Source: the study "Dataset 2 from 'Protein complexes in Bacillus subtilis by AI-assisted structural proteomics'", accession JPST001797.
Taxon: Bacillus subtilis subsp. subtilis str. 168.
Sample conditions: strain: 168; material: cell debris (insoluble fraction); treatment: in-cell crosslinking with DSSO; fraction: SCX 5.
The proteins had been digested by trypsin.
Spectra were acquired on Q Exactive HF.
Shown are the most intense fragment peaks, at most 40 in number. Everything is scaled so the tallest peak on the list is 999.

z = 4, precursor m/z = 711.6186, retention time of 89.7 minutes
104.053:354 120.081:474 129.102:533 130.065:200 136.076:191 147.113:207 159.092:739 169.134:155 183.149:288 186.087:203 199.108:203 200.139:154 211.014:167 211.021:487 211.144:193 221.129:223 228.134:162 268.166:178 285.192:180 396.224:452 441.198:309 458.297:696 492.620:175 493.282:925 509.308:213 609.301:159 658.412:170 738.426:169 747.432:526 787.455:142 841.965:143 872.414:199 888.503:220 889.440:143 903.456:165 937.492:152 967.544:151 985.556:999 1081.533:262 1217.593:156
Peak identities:
y1 +K 147.11
y4 +PTL 458.30
y6 +SL 658.41
y7 +E 787.46
y8 +T 888.50
y9 +P 985.56
y9++ 493.28
y14++ 747.43
b8 889.44
y1-H2O 129.10
y9-H2O 967.54
y14-H2O++ 738.43
b8-NH3 872.41
int(PL-CO) 183.15
int(GQ) 186.09
int(PT) 199.11
int(PL) 211.14
int(PLG) 268.17
int(PLGQ) 396.22
int(PLGQL) 509.31
immonium M 104.05
immonium F 120.08
immonium W 159.09
Leading candidate: KFQAGELDWAGM[Oxidation]PLGQLPTESLPTLK (prob. 0.85)
Elemental formula: C129H203N31O39S; Monoisotopic mass: 2842.4575 Da; Error: -4.3 ppm; Explained intensity: 71%; Backbone bonds with an ion: 8 of 25; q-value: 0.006; From protein: Oligopeptide-binding protein OppA (oppA, P24141); Position in protein: 262-287; Protein's organism: Bacillus subtilis; Neutral mass: 2842.445 Da